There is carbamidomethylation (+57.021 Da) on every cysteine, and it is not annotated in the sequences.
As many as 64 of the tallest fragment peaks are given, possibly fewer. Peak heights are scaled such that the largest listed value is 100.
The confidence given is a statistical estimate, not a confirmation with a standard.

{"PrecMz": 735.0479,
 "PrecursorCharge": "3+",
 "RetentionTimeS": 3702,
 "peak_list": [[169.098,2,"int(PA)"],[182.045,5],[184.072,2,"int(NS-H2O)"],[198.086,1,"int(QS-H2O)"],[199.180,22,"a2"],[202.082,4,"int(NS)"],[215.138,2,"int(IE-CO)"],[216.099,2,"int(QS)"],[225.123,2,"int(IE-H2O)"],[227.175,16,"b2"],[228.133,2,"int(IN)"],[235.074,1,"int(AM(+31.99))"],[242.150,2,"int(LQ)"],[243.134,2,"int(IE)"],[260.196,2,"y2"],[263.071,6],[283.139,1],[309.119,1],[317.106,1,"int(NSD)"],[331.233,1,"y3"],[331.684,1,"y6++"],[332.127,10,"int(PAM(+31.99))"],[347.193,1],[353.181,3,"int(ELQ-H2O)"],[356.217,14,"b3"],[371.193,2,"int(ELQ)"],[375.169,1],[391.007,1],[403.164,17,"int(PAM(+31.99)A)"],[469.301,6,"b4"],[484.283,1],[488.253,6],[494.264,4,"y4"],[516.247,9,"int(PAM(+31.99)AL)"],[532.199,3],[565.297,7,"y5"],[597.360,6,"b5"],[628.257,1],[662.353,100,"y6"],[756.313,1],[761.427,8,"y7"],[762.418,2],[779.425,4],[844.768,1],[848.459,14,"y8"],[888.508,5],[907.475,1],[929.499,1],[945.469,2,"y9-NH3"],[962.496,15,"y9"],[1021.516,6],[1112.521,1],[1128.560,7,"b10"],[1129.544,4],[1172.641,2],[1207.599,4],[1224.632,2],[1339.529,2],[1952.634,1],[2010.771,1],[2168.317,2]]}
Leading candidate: LIELQSQNSDINSVPAM(+31.99)ALK - 0.90
Chemical formula: C93H159N25O34S | Monoisotopic mass: 2202.1202 Da | Error: +0.8 ppm | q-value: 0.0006 | Protein match: TATA-binding protein interacting (TIP20) domain-containing protein (SMACR_07972, A0A8S8ZMD9) | Taxon: Sordaria macrospora | Order not fixed by the main ion series: S6-D10, L19-K20

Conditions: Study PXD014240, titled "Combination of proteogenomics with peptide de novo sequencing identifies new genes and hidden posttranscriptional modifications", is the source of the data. The sample is from Sordaria macrospora. Protease: trypsin.